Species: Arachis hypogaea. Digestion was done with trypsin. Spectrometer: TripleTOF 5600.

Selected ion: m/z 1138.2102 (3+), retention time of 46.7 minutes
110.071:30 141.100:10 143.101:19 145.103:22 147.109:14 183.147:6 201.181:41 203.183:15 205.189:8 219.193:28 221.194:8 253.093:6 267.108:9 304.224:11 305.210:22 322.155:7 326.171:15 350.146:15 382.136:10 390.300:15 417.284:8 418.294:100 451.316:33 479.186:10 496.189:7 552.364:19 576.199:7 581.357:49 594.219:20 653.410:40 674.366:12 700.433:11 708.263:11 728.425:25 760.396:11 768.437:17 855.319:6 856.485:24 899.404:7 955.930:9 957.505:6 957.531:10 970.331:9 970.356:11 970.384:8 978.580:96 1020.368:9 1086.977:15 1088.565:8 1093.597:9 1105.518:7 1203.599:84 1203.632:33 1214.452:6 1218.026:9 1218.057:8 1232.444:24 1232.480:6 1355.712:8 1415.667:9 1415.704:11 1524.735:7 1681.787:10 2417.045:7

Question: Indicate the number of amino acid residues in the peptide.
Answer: A total of 23 residues.

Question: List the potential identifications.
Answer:
1. [iTRAQ8plex]-LYFQTMDPDHEDNFDFDPLDTTK[iTRAQ8plex] (confidence 99%)

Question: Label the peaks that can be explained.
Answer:
* 418.294 = b1
* 978.580 = y6
* 1203.599 = b7
* 581.357 = b2
* 653.410 = y3
* 451.316 = y1
* 110.071 = imm(H)
* 728.425 = b3
* 856.485 = b4
* 305.210 = whole tag
* 552.364 = y2
* 768.437 = y4
* 326.171 = int DPL
* 390.300 = a1
* 1086.977 = b15++
* 350.146 = int PDH
* 700.433 = a3
* 957.531 = b5
* 382.136 = int DHE
* 1681.787 = b11
* 479.186 = int PDHE
* 1415.667 = b9
* 955.930 = b13++
* 1093.597 = y7
* 267.108 = int HE
* 1218.026 = b17++
* 1355.712 = y9
* 1088.565 = b6
* 2417.045 = b17-H2O
* 1105.518 = y16++
* 253.093 = int DH

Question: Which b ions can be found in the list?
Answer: b1, b2, b3, b4, b5, b6, b7, b9, b11, b13, b15 and b17.